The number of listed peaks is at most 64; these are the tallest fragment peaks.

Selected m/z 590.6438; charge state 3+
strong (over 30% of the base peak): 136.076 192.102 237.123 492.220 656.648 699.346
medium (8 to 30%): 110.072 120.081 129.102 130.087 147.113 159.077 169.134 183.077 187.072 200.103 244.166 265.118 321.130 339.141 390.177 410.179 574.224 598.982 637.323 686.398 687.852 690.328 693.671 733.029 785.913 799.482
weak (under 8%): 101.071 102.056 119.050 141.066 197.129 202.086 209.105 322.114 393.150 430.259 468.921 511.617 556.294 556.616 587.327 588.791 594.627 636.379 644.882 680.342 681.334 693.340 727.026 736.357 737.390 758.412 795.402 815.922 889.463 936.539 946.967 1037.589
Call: AQPVSCFTHLVQANVR
Confidence in the match: very high
Other contenders: none in contention
Mods: none
Elemental formula: C77H124N24O22S
Calculated monoisotopic mass: 1768.9043 Da
Precursor mass error: +3.0 ppm
Backbone bonds with an ion: 8 of 15
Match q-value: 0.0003
Protein match: Voltage-dependent calcium channel subunit alpha-2/delta-2 (Cacna2d2, Q6PHS9)
Location: 339-354
Order not fixed by the main ion series: A1-Q2, S5-F7, Q12-R16
Interpreted peaks: 587.327 y5 | 686.398 y6 | 799.482 y7 | 936.539 y8 | 1037.589 y9 | 687.852 y12²⁺ | 737.390 y13²⁺ | 785.913 y14²⁺ | 200.103 b2 | 183.077 b2-NH3 | 101.071 imm Q | 110.072 imm H | 120.081 imm F

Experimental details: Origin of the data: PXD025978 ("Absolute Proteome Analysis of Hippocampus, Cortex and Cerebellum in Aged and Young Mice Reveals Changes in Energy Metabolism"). Organism: Mus musculus. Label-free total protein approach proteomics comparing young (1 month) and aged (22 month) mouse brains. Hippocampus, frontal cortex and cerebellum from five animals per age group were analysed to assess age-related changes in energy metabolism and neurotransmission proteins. Experimental condition: strain: C57BL/10J; extract: SDS lysate, MED FASP LysC and trypsin digest. Digest: trypsin. For these measurements the instrument was Q Exactive HF and fragmentation was done by HCD.